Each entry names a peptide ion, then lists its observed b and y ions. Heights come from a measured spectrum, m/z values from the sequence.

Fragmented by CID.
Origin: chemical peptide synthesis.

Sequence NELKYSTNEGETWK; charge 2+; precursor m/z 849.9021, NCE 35
244.093 | 30 b2
357.177 | 320 b3
434.240 | 50 y3
475.733 | 50 b8^2+
485.272 | 60 b4
540.254 | 20 b9^2+
607.770 | 10 y10^2+
620.304 | 30 y5
633.286 | 50 b11^2+
648.335 | 230 b5
671.817 | 180 y11^2+
683.810 | 20 b12^2+
728.359 | 939 y12^2+
735.367 | 160 b6
749.346 | 40 y6
776.849 | 70 b13^2+
792.881 | 110 y13^2+
836.415 | 10 b7
950.458 | 30 b8
964.437 | 150 y8
1051.469 | 559 y9
1079.500 | 10 b9
1136.522 | 10 b10
1214.532 | 999 y10
1265.564 | 200 b11
1342.627 | 270 y11
1455.711 | 50 y12

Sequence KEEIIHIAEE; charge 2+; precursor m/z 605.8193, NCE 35
258.145 | 30 b2
277.103 | 290 y2
348.140 | 70 y3
375.711 | 60 b6^2+
387.187 | 30 b3
432.253 | 70 b7^2+
461.224 | 60 y4
467.771 | 140 b8^2+
477.251 | 70 y8^2+
500.271 | 300 b4
532.293 | 999 b9^2+
541.772 | 60 y9^2+
598.283 | 110 y5
613.356 | 60 b5
711.367 | 599 y6
750.414 | 150 b6
824.451 | 40 y7
863.499 | 250 b7
934.536 | 709 b8
953.494 | 60 y8
1063.578 | 519 b9
1082.536 | 110 y9

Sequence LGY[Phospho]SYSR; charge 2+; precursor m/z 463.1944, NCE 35
171.113 | 120 b2
175.119 | 40 y1
262.151 | 140 y2
406.652 | 320 y6^2+
414.142 | 230 b3
425.214 | 150 y3
501.174 | 50 b4
512.246 | 310 y4
664.238 | 30 b5
751.270 | 20 b6
755.276 | 699 y5
812.297 | 999 y6

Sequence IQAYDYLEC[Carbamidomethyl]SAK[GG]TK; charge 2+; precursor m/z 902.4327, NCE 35
313.187 | 160 b3
469.224 | 20 y7^2+
476.250 | 40 b4
490.298 | 270 y3
525.766 | 20 y8^2+
561.336 | 300 y4
591.277 | 220 b5
607.298 | 40 y9^2+
648.367 | 430 y5
664.811 | 40 y10^2+
746.343 | 100 y11^2+
754.341 | 200 b6
778.856 | 40 b12^2+
781.861 | 769 y12^2+
808.398 | 859 y6
829.380 | 80 b13^2+
845.891 | 669 y13^2+
867.425 | 320 b7
937.441 | 999 y7
996.467 | 160 b8
1050.525 | 669 y8
1156.498 | 110 b9
1213.588 | 619 y9
1243.530 | 90 b10
1314.567 | 60 b11
1328.615 | 529 y10
1491.678 | 300 y11
1556.705 | 280 b12
1562.716 | 400 y12
1657.753 | 40 b13

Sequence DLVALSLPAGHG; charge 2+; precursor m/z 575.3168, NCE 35
213.098 | 10 y2
229.118 | 190 b2
270.120 | 20 y3
328.187 | 270 b3
341.157 | 20 y4
399.224 | 290 b4
438.210 | 999 y5
461.261 | 160 y10^2+
512.308 | 549 b5
537.801 | 30 b11^2+
551.294 | 420 y6
599.340 | 310 b6
638.326 | 989 y7
712.424 | 270 b7
751.410 | 410 y8
809.477 | 10 b8
822.447 | 639 y9
880.514 | 10 b9
921.515 | 100 y10

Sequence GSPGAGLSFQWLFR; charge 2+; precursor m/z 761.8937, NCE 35
322.187 | 30 y2
370.172 | 20 b5
435.271 | 20 y3
540.278 | 30 b7
621.351 | 40 y4
627.310 | 20 b8
689.867 | 999 y12^2+
749.409 | 30 y5
896.478 | 50 y6
902.437 | 20 b10
983.510 | 140 y7
1088.516 | 20 b11
1096.594 | 30 y8
1153.615 | 80 y9
1201.600 | 30 b12
1348.668 | 20 b13

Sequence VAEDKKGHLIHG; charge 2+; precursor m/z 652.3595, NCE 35
213.098 | 110 y2
300.155 | 20 b3
326.182 | 60 y3
415.182 | 40 b4
439.266 | 30 y4
445.272 | 90 y8^2+
502.785 | 120 y9^2+
543.277 | 60 b5
546.314 | 10 b10^2+
567.307 | 80 y10^2+
576.325 | 50 y5
602.825 | 230 y11^2+
614.844 | 999 b11^2+
633.347 | 240 y6
671.372 | 50 b6
761.442 | 130 y7
865.453 | 50 b8
889.537 | 90 y8
978.537 | 100 b9
1004.564 | 40 y9
1091.621 | 390 b10
1133.606 | 40 y10

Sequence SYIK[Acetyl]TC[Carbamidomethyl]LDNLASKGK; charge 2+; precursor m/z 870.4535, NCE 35
251.103 | 30 b2
332.229 | 40 y3
364.187 | 60 b3
419.261 | 140 y4
454.731 | 10 b7^2+
490.298 | 140 y5
534.292 | 110 b4
553.287 | 20 y10^2+
569.266 | 10 b9^2+
603.382 | 90 y6
603.811 | 20 y11^2+
625.808 | 10 b10^2+
635.340 | 70 b5
661.326 | 10 b11^2+
688.864 | 490 y12^2+
717.425 | 559 y7
745.406 | 619 y13^2+
795.371 | 50 b6
797.401 | 30 b14^2+
826.937 | 60 y14^2+
832.452 | 290 y8
908.455 | 40 b7
945.536 | 210 y9
1023.482 | 180 b8
1105.567 | 529 y10
1137.525 | 40 b9
1206.615 | 999 y11
1250.609 | 120 b10
1321.646 | 70 b11
1376.720 | 270 y12
1408.678 | 30 b12
1489.804 | 30 y13
1536.773 | 40 b13
1593.794 | 30 b14